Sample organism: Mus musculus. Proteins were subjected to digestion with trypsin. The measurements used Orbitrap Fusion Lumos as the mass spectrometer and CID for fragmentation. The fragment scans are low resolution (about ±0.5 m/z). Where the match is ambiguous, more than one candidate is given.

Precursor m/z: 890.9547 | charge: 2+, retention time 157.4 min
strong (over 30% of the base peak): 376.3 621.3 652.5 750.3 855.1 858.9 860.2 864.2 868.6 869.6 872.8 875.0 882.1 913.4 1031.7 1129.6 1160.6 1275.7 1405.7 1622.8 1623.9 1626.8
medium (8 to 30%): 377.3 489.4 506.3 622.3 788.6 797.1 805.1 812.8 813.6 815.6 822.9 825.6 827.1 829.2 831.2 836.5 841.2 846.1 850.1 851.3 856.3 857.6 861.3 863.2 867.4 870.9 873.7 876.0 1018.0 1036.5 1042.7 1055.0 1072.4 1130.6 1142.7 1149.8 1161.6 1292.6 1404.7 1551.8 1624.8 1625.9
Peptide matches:
* [TMT6plex]-FEDEYSEYLK[TMT6plex]	99%
Elemental formula: C77[13C]8H123N13[15N]2O26
Explained intensity: 41%
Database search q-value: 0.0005
Organism: Mus musculus
Precursor neutral mass: 1779.895 Da
Residues whose order the peaks leave open: S6-E7
Matched peaks: 621.3 (b3+), 1160.6 (y7+), 1031.7 (y6+), 376.3 (y1+), 1129.6 (b7+), 868.6 (y5+), 652.5 (y3+), 1405.7 (b9+), 1275.7 (y8+), 750.3 (b4+), 882.1 (p-H2O++), 913.4 (b5+), 506.3 (b2+), 1292.6 (b8+), 1404.7 (y9+), 489.4 (y2+), 1142.7 (y7-H2O+), 377.3 (b1+), 1161.6 (y7+ isotope), 622.3 (b3+ isotope), 1130.6 (b7+ isotope)